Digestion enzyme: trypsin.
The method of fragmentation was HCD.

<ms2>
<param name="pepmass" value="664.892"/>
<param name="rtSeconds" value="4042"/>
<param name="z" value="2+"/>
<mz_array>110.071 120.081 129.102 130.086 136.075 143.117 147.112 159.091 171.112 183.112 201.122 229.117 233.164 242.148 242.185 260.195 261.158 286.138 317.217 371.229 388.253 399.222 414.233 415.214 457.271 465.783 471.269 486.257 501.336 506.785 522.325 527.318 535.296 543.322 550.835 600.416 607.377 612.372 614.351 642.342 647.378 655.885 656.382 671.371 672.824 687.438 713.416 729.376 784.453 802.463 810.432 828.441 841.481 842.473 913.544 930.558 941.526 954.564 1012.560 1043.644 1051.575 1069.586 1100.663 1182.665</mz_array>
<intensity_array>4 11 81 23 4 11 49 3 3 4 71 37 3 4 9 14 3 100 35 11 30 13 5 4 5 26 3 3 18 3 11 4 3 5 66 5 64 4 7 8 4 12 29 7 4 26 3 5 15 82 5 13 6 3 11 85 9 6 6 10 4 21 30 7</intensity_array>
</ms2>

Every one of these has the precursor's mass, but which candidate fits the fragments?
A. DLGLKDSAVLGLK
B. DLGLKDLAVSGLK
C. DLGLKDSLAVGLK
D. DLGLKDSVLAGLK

The answer is D. Totals of matched b and y ions: 24 for A, 22 for B, 25 for C and 28 for D.

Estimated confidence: 99%
Fragment assignments: 129.102: y1-H2O | 130.086: y1-NH3 | 143.117: int(LG-CO) | 147.112: y1 | 171.112: int(LG) | 201.122: a2 | 229.117: b2 | 242.148: int(LAG) | 242.185: y2-H2O | 260.195: y2 | 286.138: b3 | 317.217: y3 | 371.229: y4-NH3 | 388.253: y4 | 399.222: b4 | 414.233: int(GLKD) | 415.214: int(DSVL) | 457.271: y9-NH3++ | 465.783: y9++ | 471.269: b9++ | 501.336: y5 | 506.785: b10++ | 522.325: y10++ | 527.318: b5 | 535.296: b11++ | 550.835: y11++ | 607.377: y12++ | 614.351: a6 | 642.342: b6 | 655.885: prec-H2O++ | 656.382: prec-NH3++ | 687.438: y7 | 729.376: b7 | 784.453: y8-H2O | 802.463: y8 | 810.432: b8-H2O | 828.441: b8 | 930.558: y9 | 941.526: b9 | 1012.560: b10 | 1043.644: y10 | 1051.575: b11-H2O | 1069.586: b11 | 1100.663: y11 | 1182.665: b12